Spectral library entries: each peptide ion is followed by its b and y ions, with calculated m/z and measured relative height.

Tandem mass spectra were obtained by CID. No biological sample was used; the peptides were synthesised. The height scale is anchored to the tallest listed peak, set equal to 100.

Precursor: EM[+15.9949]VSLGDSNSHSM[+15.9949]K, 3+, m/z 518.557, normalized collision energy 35
978.395; 1 (y9)
921.373; 1 (y8)
835.350; 1 (b8)
806.346; 1 (y7)
748.318; 1 (b7)
719.314; 1 (y6)
712.811; 1 (y13 2+)
704.279; 1 (b13 2+)
639.293; 38 (y12 2+)
633.291; 1 (b6)
630.762; 1 (b12 2+)
605.271; 1 (y5)
589.759; 79 (y11 2+)
587.246; 1 (b11 2+)
576.270; 1 (b5)
546.243; 22 (y10 2+)
518.239; 1 (y4)
489.701; 100 (y9 2+)
463.186; 1 (b4)
461.190; 5 (y8 2+)
403.677; 5 (y7 2+)
381.180; 1 (y3)
376.154; 1 (b3)
360.161; 1 (y6 2+)
303.139; 1 (y5 2+)
294.148; 1 (y2)
277.085; 1 (b2)
147.113; 1 (y1)

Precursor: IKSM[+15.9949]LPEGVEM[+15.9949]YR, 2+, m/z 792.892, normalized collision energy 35
1410.664; 1 (b12)
1343.597; 28 (y11)
1256.565; 5 (y10)
1247.601; 1 (b11)
1109.530; 11 (y9)
1100.566; 4 (b10)
996.445; 100 (y8)
971.523; 4 (b9)
899.393; 3 (y7)
872.455; 1 (b8)
815.433; 6 (b7)
770.350; 17 (y6)
736.350; 13 (y12 2+)
713.329; 3 (y5)
705.836; 1 (b12 2+)
686.391; 1 (b6)
672.302; 3 (y11 2+)
628.786; 1 (y10 2+)
624.304; 1 (b11 2+)
614.260; 8 (y4)
589.338; 17 (b5)
555.268; 2 (y9 2+)
498.726; 2 (y8 2+)
486.265; 8 (b9 2+)
485.218; 5 (y3)
476.254; 5 (b4)
450.200; 1 (y7 2+)
408.220; 1 (b7 2+)
385.679; 1 (y6 2+)
343.699; 1 (b6 2+)
338.182; 2 (y2)
329.218; 2 (b3)
242.186; 3 (b2)

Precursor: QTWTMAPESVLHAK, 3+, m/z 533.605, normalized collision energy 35
1183.614; 1 (y11)
1131.514; 1 (b10)
1082.566; 1 (y10)
1032.446; 1 (b9)
951.526; 1 (y9)
945.413; 1 (b8)
880.489; 16 (y8)
816.371; 1 (b7)
783.436; 4 (y7)
735.874; 2 (y13 2+)
726.851; 2 (b13 2+)
719.318; 2 (b6)
691.332; 1 (b12 2+)
685.350; 13 (y12 2+)
654.393; 10 (y6)
648.281; 1 (b5)
592.311; 17 (y11 2+)
567.361; 3 (y5)
541.787; 9 (y10 2+)
517.241; 1 (b4)
476.267; 54 (y9 2+)
468.293; 8 (y4)
440.748; 100 (y8 2+)
416.193; 1 (b3)
392.222; 1 (y7 2+)
355.209; 4 (y3)
327.700; 5 (y6 2+)
284.184; 1 (y5 2+)
230.114; 1 (b2)
218.150; 2 (y2)
178.108; 1 (y3 2+)

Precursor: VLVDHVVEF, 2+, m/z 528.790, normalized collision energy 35
957.504; 2 (y8)
891.493; 89 (b8)
844.420; 39 (y7)
762.451; 100 (b7)
745.352; 7 (y6)
663.382; 11 (b6)
630.325; 2 (y5)
564.314; 2 (b5)
493.266; 1 (y4)
479.256; 1 (y8 2+)
446.250; 36 (b8 2+)
427.255; 1 (b4)
422.714; 3 (y7 2+)
394.197; 3 (y3)
381.729; 3 (b7 2+)
373.179; 1 (y6 2+)
332.195; 1 (b6 2+)
312.228; 2 (b3)
295.129; 21 (y2)
213.160; 15 (b2)
166.086; 28 (y1)

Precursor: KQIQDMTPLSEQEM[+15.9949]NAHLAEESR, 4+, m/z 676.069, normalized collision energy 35
1430.633; 1 (y12)
1399.689; 1 (b12)
1271.630; 1 (b11)
1220.560; 1 (b21 2+)
1173.532; 1 (y10)
1166.513; 1 (y20 2+)
1156.038; 1 (b20 2+)
1142.587; 1 (b10)
1102.483; 1 (y19 2+)
1091.517; 1 (b19 2+)
1055.555; 5 (b9)
1026.496; 1 (y9)
999.456; 1 (b17 2+)
979.450; 7 (y17 2+)
942.471; 1 (b8)
930.927; 6 (b16 2+)
928.926; 100 (y16 2+)
912.453; 2 (y8)
895.408; 2 (b15 2+)
880.399; 11 (y15 2+)
858.392; 5 (y22 3+)
845.419; 52 (b7)
841.416; 5 (y7)
838.387; 4 (b14 2+)
823.857; 60 (y14 2+)
814.042; 3 (b21 3+)
780.341; 27 (y13 2+)
764.869; 6 (b13 2+)
744.371; 13 (b6)
735.325; 3 (y19 3+)
728.014; 6 (b19 3+)
715.820; 31 (y12 2+)
704.357; 3 (y6)
704.335; 3 (b18 3+)
700.348; 10 (b12 2+)
696.982; 3 (y18 3+)
666.640; 18 (b17 3+)
653.302; 24 (y17 3+)
651.791; 35 (y11 2+)
636.319; 7 (b11 2+)
619.620; 69 (y16 3+)
613.330; 14 (b5)
591.273; 3 (y5)
587.269; 19 (y10 2+)
587.269; 19 (y15 3+)
571.797; 7 (b10 2+)
549.574; 23 (y14 3+)
528.281; 9 (b9 2+)
520.563; 7 (y13 3+)
520.236; 7 (y4)
513.752; 2 (y9 2+)
498.303; 4 (b4)
477.549; 3 (y12 3+)
471.739; 7 (b8 2+)
456.730; 3 (y8 2+)
423.213; 22 (b7 2+)
421.212; 2 (y7 2+)
391.194; 2 (y3)
372.689; 2 (b6 2+)
370.245; 2 (b3)
342.837; 1 (y9 3+)
307.169; 1 (b5 2+)
296.140; 1 (y5 2+)
281.144; 1 (y7 3+)
262.151; 2 (y2)
257.161; 1 (b2)
196.100; 1 (y3 2+)

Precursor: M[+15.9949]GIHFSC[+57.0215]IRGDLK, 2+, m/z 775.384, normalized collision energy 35
1403.656; 10 (b12)
1402.726; 10 (y12)
1290.572; 44 (b11)
1232.620; 30 (y10)
1175.545; 3 (b10)
1118.523; 6 (b9)
1095.562; 38 (y9)
962.422; 3 (b8)
948.493; 40 (y8)
861.461; 7 (y7)
849.338; 6 (b7)
702.332; 59 (b12 2+)
701.430; 26 (y6)
689.308; 14 (b6)
673.356; 12 (y11 2+)
645.790; 100 (b11 2+)
616.814; 26 (y10 2+)
602.276; 13 (b5)
588.346; 10 (y5)
588.276; 10 (b10 2+)
548.284; 6 (y9 2+)
455.207; 17 (b4)
432.245; 5 (y4)
431.234; 2 (y7 2+)
425.173; 3 (b7 2+)
375.224; 4 (y3)
351.219; 2 (y6 2+)
345.157; 4 (b6 2+)
318.148; 10 (b3)
260.197; 18 (y2)

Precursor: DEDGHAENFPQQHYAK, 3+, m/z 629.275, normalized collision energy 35
1368.545; 2 (b12)
1332.633; 1 (y11)
1261.596; 1 (y10)
1240.487; 1 (b11)
1132.553; 2 (y9)
1112.428; 1 (b10)
1018.510; 4 (y8)
1015.375; 49 (b9)
885.895; 1 (y15 2+)
871.442; 100 (y7)
870.356; 35 (b15 2+)
868.307; 44 (b8)
834.837; 23 (b14 2+)
821.374; 42 (y14 2+)
774.389; 36 (y6)
763.860; 30 (y13 2+)
754.264; 16 (b7)
753.306; 17 (b13 2+)
735.350; 14 (y12 2+)
684.776; 2 (b12 2+)
666.820; 27 (y11 2+)
646.331; 15 (y5)
631.302; 1 (y10 2+)
625.221; 1 (b6)
620.747; 11 (b11 2+)
566.780; 14 (y9 2+)
556.718; 4 (b10 2+)
554.184; 11 (b5)
518.272; 13 (y4)
509.759; 34 (y8 2+)
508.191; 16 (b9 2+)
436.225; 82 (y7 2+)
434.657; 4 (b8 2+)
417.125; 3 (b4)
387.698; 1 (y6 2+)
381.213; 12 (y3)
377.636; 1 (b7 2+)
360.104; 4 (b3)
313.114; 1 (b6 2+)
259.640; 1 (y4 2+)
245.077; 7 (b2)
218.150; 4 (y2)
191.110; 1 (y3 2+)

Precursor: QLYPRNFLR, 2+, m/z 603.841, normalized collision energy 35
1078.616; 1 (y8)
1032.562; 100 (b8)
965.532; 7 (y7)
919.478; 18 (b7)
802.468; 16 (y6)
772.410; 5 (b6)
705.415; 5 (y5)
658.367; 13 (b5)
549.314; 30 (y4)
539.811; 23 (y8 2+)
483.269; 31 (y7 2+)
460.243; 6 (b7 2+)
435.271; 16 (y3)
405.213; 24 (b3)
353.211; 4 (y5 2+)
288.203; 17 (y2)
275.161; 2 (y4 2+)
242.150; 13 (b2)
175.119; 51 (y1)

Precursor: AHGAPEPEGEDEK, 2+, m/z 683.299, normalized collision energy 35
1219.486; 6 (b12)
1157.496; 76 (y11)
1100.474; 9 (y10)
1090.444; 16 (b11)
1029.437; 100 (y9)
975.417; 5 (b10)
932.384; 2 (y8)
846.374; 1 (b9)
803.342; 25 (y7)
789.353; 5 (b8)
706.289; 1 (y6)
660.310; 1 (b7)
647.781; 21 (y12 2+)
610.247; 2 (b12 2+)
579.251; 1 (y11 2+)
577.246; 8 (y5)
563.257; 14 (b6)
550.741; 2 (y10 2+)
520.225; 1 (y4)
515.222; 1 (y9 2+)
488.212; 1 (b10 2+)
434.215; 1 (b5)
402.175; 1 (y7 2+)
391.182; 3 (y3)
337.162; 32 (b4)
276.155; 7 (y2)
266.125; 18 (b3)
209.103; 17 (b2)

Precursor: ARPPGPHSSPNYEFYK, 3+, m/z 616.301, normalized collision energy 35
1537.718; 1 (b14)
1425.643; 1 (y12)
1390.650; 1 (b13)
1368.622; 1 (y11)
1271.569; 4 (y10)
1261.607; 1 (b12)
1134.510; 46 (y9)
1098.544; 5 (b11)
1047.478; 35 (y8)
984.501; 1 (b10)
960.446; 83 (y7)
888.429; 7 (y15 2+)
887.448; 13 (b9)
863.393; 7 (y6)
850.894; 41 (b15 2+)
810.378; 100 (y14 2+)
800.416; 5 (b8)
761.852; 19 (y13 2+)
749.350; 8 (y5)
713.384; 20 (b7)
713.325; 20 (y12 2+)
695.829; 76 (b13 2+)
684.815; 3 (y11 2+)
636.288; 4 (y10 2+)
631.307; 15 (b12 2+)
586.287; 8 (y4)
576.325; 16 (b6)
549.776; 19 (b11 2+)
524.243; 7 (y8 2+)
492.754; 3 (b10 2+)
480.727; 31 (y7 2+)
479.272; 39 (b5)
457.245; 26 (y3)
444.228; 34 (b9 2+)
432.200; 1 (y6 2+)
422.251; 4 (b4)
400.712; 33 (b8 2+)
375.179; 2 (y5 2+)
357.196; 92 (b7 2+)
325.198; 2 (b3)
310.176; 14 (y2)
288.666; 7 (b6 2+)
240.140; 2 (b5 2+)
229.126; 3 (y3 2+)
228.146; 18 (b2)

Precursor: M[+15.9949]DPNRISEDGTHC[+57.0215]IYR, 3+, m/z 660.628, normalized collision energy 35
1369.580; 1 (b12)
1237.527; 2 (y10)
1232.521; 11 (b11)
1150.495; 6 (y9)
1131.474; 3 (b10)
1074.452; 53 (b9)
1021.452; 6 (y8)
959.425; 17 (b8)
906.425; 11 (y7)
903.383; 15 (b15 2+)
859.407; 79 (y14 2+)
849.404; 6 (y6)
830.383; 5 (b7)
821.851; 11 (b14 2+)
810.881; 4 (y13 2+)
765.309; 15 (b13 2+)
753.860; 3 (y12 2+)
748.356; 36 (y5)
743.350; 6 (b6)
685.294; 9 (b12 2+)
675.809; 3 (y11 2+)
630.266; 32 (b5)
619.267; 19 (y10 2+)
611.297; 63 (y4)
575.751; 8 (y9 2+)
566.240; 9 (b10 2+)
537.730; 1 (b9 2+)
511.230; 34 (y8 2+)
480.216; 3 (b8 2+)
474.165; 2 (b4)
453.716; 100 (y7 2+)
451.266; 13 (y3)
425.205; 7 (y6 2+)
415.695; 3 (b7 2+)
374.682; 45 (y5 2+)
372.179; 2 (b6 2+)
360.122; 1 (b3)
338.182; 8 (y2)
306.152; 1 (y4 2+)
263.070; 6 (b2)
226.137; 1 (y3 2+)

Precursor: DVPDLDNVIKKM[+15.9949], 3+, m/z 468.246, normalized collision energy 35
981.489; 1 (b9)
863.466; 1 (y7)
769.336; 1 (b7)
748.439; 1 (y6)
655.293; 1 (b6)
644.352; 1 (y11 2+)
619.343; 1 (b11 2+)
594.818; 100 (y10 2+)
555.295; 1 (b10 2+)
546.292; 1 (y9 2+)
540.266; 1 (b5)
535.327; 1 (y4)
488.778; 1 (y8 2+)
432.236; 1 (y7 2+)
422.243; 1 (y3)
374.723; 1 (y6 2+)
312.155; 1 (b3)
294.148; 1 (y2)
268.167; 1 (y4 2+)
215.103; 8 (b2)
166.053; 1 (y1)